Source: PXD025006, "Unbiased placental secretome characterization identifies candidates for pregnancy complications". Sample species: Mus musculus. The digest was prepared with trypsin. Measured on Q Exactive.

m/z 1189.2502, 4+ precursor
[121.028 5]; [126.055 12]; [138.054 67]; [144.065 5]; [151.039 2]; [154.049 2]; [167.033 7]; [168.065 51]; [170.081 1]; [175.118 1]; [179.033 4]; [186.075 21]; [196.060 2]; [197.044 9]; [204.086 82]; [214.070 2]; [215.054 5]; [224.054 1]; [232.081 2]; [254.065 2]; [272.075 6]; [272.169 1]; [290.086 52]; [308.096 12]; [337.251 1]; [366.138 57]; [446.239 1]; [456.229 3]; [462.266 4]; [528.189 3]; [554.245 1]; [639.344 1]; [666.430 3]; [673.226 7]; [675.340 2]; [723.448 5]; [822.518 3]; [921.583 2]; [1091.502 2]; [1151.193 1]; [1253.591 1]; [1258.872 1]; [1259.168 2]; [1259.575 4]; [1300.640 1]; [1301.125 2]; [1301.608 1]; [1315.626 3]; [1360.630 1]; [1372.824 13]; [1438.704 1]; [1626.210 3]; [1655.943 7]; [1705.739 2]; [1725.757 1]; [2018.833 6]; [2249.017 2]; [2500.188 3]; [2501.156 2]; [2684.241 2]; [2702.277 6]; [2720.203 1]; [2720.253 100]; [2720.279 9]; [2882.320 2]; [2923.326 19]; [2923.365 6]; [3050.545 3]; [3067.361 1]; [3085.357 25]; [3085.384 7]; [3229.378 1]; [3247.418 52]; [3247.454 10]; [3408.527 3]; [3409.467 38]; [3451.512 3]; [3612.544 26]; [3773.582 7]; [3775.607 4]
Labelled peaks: -
Hits: not identified